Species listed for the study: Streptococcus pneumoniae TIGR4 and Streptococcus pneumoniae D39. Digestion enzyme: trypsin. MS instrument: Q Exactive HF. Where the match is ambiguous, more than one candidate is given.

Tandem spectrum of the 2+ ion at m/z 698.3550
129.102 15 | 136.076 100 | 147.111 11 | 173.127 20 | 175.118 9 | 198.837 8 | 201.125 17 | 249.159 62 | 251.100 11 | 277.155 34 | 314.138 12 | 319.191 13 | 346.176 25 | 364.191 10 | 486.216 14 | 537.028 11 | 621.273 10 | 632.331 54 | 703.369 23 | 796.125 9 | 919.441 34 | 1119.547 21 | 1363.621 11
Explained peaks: y1 +K (147.111), y6 (632.331), y7 +A (703.369), y9 +SE (919.441), y11 +SL (1119.547), b2 +YL (277.155), b3 +S (364.191), y1-H2O (129.102), y2-NH3 (201.125), b3-H2O (346.176), a2 (249.159), internal-PTD (314.138), imm. Y (136.076)
Ranking:
1) YLSLSEAPTDTAK: 99%
Error: +1.8 ppm
Share of listed intensity explained: 78%
Backbone bonds with an ion: 6 of 12
Taxon: Streptococcus pneumoniae
Precursor neutral mass: 1394.695 Da